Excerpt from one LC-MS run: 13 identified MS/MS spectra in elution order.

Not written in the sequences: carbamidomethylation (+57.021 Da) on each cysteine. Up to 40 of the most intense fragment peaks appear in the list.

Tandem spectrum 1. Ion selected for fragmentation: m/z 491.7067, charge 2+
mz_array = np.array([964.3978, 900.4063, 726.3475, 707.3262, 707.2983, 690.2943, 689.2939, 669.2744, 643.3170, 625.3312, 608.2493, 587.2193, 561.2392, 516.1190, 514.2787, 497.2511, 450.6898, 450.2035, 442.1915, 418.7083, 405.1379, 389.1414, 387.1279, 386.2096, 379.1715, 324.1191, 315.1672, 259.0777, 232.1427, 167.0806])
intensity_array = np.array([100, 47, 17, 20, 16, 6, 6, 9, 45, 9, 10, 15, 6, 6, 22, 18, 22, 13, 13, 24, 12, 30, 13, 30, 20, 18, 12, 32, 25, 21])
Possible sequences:
1) QM[Oxidation]EQAM[Oxidation]GR 99%
Cleavages seen: 5 of 7
Peaks accounted for:
232.1427 y2
379.1715 y3
450.2035 y4
707.3262 y6
405.1379 b3
386.2096 y4-CH4SO
561.2392 y5-NH3
643.3170 y6-CH4SO
689.2939 y6-H2O
690.2943 y6-NH3
259.0777 b2-NH3
387.1279 b3-H2O
587.2193 b5-NH3

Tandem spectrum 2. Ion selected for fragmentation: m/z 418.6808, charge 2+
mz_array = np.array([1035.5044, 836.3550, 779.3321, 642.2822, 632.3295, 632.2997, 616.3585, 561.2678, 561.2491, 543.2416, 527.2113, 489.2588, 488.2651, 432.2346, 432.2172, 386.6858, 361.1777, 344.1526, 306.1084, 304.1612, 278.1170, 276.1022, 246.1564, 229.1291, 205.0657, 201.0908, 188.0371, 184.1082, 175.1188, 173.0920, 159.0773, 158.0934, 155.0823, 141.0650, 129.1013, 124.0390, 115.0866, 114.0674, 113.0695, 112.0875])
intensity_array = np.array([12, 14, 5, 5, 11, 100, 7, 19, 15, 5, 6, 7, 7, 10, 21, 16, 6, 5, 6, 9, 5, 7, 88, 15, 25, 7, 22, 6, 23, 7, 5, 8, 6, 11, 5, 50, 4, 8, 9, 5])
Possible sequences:
1) GM[Oxidation]AEADAR 99%
Cleavages seen: 7 of 7
Peaks accounted for:
175.1188 y1
246.1564 y2
361.1777 y3
432.2172 y4
561.2678 y5
632.2997 y6
779.3321 y7
205.0657 b2
276.1022 b3
158.0934 y1-NH3
229.1291 y2-NH3
344.1526 y3-NH3
543.2416 y5-H2O
141.0650 b2-CH4SO
527.2113 b6-CH4SO
386.6858 precursor-CH4SO++
836.3550 precursor
173.0920 internal-AE-CO
201.0908 internal-AE
112.0875 immonium R-NH3

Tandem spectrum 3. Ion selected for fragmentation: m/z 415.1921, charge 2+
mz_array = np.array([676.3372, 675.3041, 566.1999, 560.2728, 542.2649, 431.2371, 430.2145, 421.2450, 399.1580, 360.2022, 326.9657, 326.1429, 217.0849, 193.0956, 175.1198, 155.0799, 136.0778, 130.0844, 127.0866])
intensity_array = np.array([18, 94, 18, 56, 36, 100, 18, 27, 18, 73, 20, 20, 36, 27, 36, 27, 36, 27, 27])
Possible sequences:
1) GPDEANAR 99%
Cleavages seen: 5 of 7
Peaks accounted for:
175.1198 y1
360.2022 y3
431.2371 y4
560.2728 y5
675.3041 y6
155.0799 b2
399.1580 b4
542.2649 y5-H2O
566.1999 b6-H2O
127.0866 a2

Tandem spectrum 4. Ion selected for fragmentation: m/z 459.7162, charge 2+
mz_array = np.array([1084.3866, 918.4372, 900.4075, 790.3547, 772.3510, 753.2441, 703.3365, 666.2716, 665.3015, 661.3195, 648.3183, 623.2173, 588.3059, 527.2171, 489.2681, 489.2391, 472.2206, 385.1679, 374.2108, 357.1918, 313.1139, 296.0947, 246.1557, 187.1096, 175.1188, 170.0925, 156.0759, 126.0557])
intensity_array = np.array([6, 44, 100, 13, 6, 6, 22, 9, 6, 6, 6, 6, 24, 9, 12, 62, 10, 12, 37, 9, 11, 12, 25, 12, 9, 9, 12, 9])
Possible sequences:
1) QSDVDQAR 99%
Cleavages seen: 7 of 7
Peaks accounted for:
175.1188 y1
246.1557 y2
374.2108 y3
489.2391 y4
588.3059 y5
703.3365 y6
790.3547 y7
357.1918 y3-NH3
472.2206 y4-NH3
772.3510 y7-H2O
313.1139 b3-H2O
527.2171 b5-H2O

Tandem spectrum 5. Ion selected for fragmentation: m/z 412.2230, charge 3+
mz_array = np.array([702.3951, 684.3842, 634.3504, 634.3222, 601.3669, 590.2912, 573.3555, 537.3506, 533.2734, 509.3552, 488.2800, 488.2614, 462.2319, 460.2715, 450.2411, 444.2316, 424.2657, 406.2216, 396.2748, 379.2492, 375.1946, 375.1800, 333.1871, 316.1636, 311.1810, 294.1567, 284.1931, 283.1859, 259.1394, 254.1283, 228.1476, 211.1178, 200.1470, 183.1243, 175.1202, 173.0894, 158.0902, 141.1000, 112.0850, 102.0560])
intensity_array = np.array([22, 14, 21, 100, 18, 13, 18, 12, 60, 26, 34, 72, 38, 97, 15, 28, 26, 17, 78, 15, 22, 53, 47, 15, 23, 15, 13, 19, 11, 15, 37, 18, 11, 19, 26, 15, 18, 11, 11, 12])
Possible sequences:
1) RAM[Oxidation]ILTAEGTR 99%
Cleavages seen: 8 of 10
Peaks accounted for:
175.1202 y1
333.1871 y3
462.2319 y4
533.2734 y5
634.3222 y6
228.1476 b2
375.1800 b3
488.2614 b4
601.3669 b5
702.3951 b6
158.0902 y1-NH3
259.1394 y2-NH3
316.1636 y3-NH3
444.2316 y4-H2O
211.1178 b2-NH3
311.1810 b3-CH4SO
424.2657 b4-CH4SO
537.3506 b5-CH4SO
684.3842 b6-H2O
200.1470 a2
460.2715 a4
573.3555 a5
406.2216 precursor-H2O+++
173.0894 internal-TA
102.0560 immonium E
112.0850 immonium R-NH3

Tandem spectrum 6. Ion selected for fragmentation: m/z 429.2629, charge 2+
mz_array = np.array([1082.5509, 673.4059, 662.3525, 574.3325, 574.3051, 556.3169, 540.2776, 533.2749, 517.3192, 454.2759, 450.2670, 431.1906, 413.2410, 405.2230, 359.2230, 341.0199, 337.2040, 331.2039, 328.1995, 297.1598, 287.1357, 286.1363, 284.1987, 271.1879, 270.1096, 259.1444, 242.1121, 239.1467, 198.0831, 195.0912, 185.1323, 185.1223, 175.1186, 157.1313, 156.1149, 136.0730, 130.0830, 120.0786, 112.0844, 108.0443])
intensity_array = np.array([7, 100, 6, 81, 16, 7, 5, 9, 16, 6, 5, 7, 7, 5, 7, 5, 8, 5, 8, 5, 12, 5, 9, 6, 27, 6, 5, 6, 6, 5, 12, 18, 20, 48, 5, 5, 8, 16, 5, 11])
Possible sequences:
1) AIVGSAALR 99%
Cleavages seen: 4 of 8
Peaks accounted for:
175.1186 y1
517.3192 y5
574.3325 y6
673.4059 y7
337.2040 y7++
185.1323 b2
284.1987 b3
556.3169 y6-H2O
328.1995 y7-H2O++
157.1313 a2
287.1357 internal-GSAA
112.0844 immonium R-NH3

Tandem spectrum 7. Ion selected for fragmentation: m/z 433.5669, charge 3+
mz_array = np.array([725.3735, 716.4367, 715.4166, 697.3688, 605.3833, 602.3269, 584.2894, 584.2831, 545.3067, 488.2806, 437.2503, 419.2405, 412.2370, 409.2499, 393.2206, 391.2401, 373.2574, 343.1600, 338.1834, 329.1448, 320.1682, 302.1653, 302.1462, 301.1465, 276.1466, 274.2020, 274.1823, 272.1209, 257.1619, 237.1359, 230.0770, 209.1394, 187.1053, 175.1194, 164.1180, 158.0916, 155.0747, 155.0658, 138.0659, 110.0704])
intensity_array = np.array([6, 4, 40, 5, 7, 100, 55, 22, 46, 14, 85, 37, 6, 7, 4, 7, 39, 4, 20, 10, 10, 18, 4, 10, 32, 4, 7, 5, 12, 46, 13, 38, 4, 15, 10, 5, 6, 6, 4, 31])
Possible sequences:
1) HVTVM[Oxidation]LGGDVVR 99%
Cleavages seen: 10 of 11
Peaks accounted for:
175.1194 y1
274.1823 y2
373.2574 y3
488.2806 y4
545.3067 y5
602.3269 y6
715.4166 y7
237.1359 b2
338.1834 b3
437.2503 b4
584.2831 b5
697.3688 b6
158.0916 y1-NH3
257.1619 y2-NH3
320.1682 b3-H2O
419.2405 b4-H2O
209.1394 a2
409.2499 a4
412.2370 precursor-CH4SO+++
230.0770 internal-GGD
272.1209 internal-GDV
329.1448 internal-GGDV
343.1600 internal-LGGD
110.0704 immonium H

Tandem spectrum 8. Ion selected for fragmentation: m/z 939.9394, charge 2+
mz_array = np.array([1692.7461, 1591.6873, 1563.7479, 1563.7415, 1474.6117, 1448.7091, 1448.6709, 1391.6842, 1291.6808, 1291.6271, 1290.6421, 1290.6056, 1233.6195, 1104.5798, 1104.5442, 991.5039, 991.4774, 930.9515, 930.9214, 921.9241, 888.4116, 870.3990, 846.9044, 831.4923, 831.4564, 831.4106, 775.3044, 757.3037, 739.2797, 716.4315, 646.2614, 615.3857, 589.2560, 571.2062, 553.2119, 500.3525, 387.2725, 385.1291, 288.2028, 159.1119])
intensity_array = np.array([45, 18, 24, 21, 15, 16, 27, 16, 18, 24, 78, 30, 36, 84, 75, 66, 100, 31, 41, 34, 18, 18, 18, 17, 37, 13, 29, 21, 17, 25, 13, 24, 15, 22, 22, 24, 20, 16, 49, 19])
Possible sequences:
1) SVEDGTGELCDTDLVLR 99%
Cleavages seen: 14 of 16
Peaks accounted for:
288.2028 y2
387.2725 y3
500.3525 y4
615.3857 y5
716.4315 y6
831.4564 y7
991.4774 y8
1104.5798 y9
1233.6195 y10
1290.6421 y11
1391.6842 y12
1448.7091 y13
1563.7415 y14
1692.7461 y15
846.9044 y15++
589.2560 b6
646.2614 b7
775.3044 b8
888.4116 b9
1591.6873 b15
757.3037 b8-H2O
870.3990 b9-H2O
1474.6117 b14-H2O
159.1119 a2
930.9214 precursor-H2O++
1291.6271 y11 13C

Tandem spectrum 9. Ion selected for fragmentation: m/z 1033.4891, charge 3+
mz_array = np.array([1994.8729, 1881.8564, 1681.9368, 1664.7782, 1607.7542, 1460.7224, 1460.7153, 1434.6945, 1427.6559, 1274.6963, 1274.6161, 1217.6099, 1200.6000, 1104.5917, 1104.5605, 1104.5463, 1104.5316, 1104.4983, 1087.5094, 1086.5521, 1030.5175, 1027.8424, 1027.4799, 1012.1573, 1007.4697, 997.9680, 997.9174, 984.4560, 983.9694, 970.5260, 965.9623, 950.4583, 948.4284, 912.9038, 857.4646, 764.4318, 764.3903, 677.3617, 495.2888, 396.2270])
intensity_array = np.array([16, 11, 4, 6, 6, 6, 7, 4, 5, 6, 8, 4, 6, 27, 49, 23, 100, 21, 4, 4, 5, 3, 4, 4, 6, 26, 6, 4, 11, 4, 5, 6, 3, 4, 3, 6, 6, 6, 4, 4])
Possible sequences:
1) VPALNPHQIDDLM[Oxidation]M[Oxidation]GCGLPGGESGFNIAR 99%
Cleavages seen: 14 of 28
Peaks accounted for:
677.3617 y6
764.3903 y7
950.4583 y9
1007.4697 y10
1104.5463 y11
1217.6099 y12
1274.6161 y13
1434.6945 y14
495.2888 b5
857.4646 b8
970.5260 b9
1200.6000 b11
1460.7224 b13
1607.7542 b14
1664.7782 b15
912.9038 b16++
1881.8564 b17
1994.8729 b18
997.9680 b18++
1086.5521 y11-H2O
1087.5094 y11-NH3
1012.1573 precursor-CH4SO+++
1027.4799 precursor-H2O+++
1027.8424 precursor-NH3+++
396.2270 internal-PALN

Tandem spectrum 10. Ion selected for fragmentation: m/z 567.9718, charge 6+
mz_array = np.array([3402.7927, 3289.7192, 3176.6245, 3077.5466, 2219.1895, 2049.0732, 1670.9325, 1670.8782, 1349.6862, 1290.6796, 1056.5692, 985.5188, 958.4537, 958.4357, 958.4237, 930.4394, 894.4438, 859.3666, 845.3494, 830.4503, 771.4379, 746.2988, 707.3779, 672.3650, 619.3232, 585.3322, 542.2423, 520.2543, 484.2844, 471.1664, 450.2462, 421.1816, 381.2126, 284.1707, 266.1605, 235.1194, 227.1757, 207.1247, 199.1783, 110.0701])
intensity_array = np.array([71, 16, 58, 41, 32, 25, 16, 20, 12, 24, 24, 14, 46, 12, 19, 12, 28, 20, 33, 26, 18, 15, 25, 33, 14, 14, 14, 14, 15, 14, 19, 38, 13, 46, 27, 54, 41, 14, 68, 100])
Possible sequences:
1) LLVDM[Oxidation]AHFAGLVAAGLHPSPVPHADVVSTTVHK 90%
Cleavages seen: 15 of 32
Peaks accounted for:
284.1707 y2
484.2844 y4
585.3322 y5
672.3650 y6
771.4379 y7
985.5188 y9
1056.5692 y10
1290.6796 y12
1670.8782 y16
2049.0732 y20
707.3779 y21+++
2219.1895 y22
3077.5466 y30
3176.6245 y31
3289.7192 y32
227.1757 b2
266.1605 y2-H2O
199.1783 a2
3402.7927 precursor
207.1247 internal-HP-CO
235.1194 internal-HP
381.2126 internal-PSPV
421.1816 internal-PHAD
471.1664 internal-DM[Oxidation]AH
520.2543 internal-PHADV
619.3232 internal-PHADVV
110.0701 immonium H

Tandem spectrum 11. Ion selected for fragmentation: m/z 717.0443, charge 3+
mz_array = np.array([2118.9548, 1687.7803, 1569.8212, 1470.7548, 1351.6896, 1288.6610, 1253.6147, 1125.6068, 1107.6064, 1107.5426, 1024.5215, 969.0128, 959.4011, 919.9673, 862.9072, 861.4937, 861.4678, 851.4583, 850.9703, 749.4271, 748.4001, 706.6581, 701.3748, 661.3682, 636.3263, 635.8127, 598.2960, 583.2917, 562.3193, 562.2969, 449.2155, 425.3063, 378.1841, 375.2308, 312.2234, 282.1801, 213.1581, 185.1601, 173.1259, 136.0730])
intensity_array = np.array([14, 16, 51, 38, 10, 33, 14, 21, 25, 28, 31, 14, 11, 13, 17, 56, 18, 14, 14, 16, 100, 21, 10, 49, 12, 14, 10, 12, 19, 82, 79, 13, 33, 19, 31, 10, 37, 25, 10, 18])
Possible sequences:
1) VLVISDNGPETYLSVLACAK 99%
Cleavages seen: 12 of 19
Peaks accounted for:
378.1841 y3
449.2155 y4
562.2969 y5
661.3682 y6
748.4001 y7
861.4937 y8
1351.6896 y12
862.9072 y16++
969.0128 y18++
213.1581 b2
312.2234 b3
425.3063 b4
1024.5215 b10
1125.6068 b11
1288.6610 b12
1107.6064 y10-H2O
1107.5426 b11-H2O
1470.7548 b14-H2O
1569.8212 b15-H2O
185.1601 a2
136.0730 immonium Y

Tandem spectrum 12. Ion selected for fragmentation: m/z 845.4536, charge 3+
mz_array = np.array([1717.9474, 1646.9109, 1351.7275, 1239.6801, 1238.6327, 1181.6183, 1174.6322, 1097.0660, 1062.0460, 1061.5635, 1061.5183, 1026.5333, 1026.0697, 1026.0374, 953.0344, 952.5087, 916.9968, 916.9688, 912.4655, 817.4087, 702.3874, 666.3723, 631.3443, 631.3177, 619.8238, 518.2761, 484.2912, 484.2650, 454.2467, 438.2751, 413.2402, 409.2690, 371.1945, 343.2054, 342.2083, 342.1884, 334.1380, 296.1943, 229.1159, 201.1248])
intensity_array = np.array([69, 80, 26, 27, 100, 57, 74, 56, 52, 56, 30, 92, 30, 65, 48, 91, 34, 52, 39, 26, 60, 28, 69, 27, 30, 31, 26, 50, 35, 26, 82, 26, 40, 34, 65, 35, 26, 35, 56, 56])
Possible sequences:
1) DLLAAFADAPVVIGPTAPM[Oxidation]LTAAHR 99%
Cleavages seen: 13 of 24
Peaks accounted for:
454.2467 y4
912.4655 y8
1181.6183 y11
1238.6327 y12
619.8238 y12++
1351.7275 y13
1646.9109 y16
1717.9474 y17
916.9968 y18++
952.5087 y19++
1026.0374 y20++
1061.5635 y21++
1097.0660 y22++
229.1159 b2
342.2083 b3
413.2402 b4
484.2650 b5
631.3443 b6
702.3874 b7
817.4087 b8
1174.6322 y12-CH4SO
201.1248 a2
296.1943 internal-PVV
334.1380 internal-FAD
343.2054 b3 13C
1026.5333 y20++ 13C

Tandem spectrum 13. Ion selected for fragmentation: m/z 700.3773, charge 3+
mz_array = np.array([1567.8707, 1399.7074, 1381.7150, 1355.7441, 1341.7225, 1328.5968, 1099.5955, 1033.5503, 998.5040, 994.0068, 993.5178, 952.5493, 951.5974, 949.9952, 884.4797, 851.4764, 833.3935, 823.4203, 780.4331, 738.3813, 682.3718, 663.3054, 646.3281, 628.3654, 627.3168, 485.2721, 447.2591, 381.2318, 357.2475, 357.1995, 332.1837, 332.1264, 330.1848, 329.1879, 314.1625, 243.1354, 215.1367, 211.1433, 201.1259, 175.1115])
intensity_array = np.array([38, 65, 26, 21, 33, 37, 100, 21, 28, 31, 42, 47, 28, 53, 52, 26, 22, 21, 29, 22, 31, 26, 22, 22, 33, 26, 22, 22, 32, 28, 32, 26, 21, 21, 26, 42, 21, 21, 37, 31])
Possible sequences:
1) LSMAEILEIFTATGQHPLK 99%
Cleavages seen: 10 of 18
Peaks accounted for:
357.2475 y3
780.4331 y7
851.4764 y8
952.5493 y9
1099.5955 y10
1341.7225 y12
1567.8707 y14
884.4797 y16++
949.9952 y17++
993.5178 y18++
201.1259 b2
314.1625 b3-H2O
627.3168 b6-H2O
211.1433 internal-PL
215.1367 internal-EI-CO
243.1354 internal-EI
332.1264 internal-MAE
994.0068 y18++ 13C

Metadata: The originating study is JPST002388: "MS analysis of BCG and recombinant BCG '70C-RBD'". Sample details: organism: Mycobacterium bovis BCG; medium: Sauton medium; extract: SDS-PAGE gel band, in-gel trypsin digest. The peptides result from digestion with trypsin. MS instrument: TripleTOF 5600.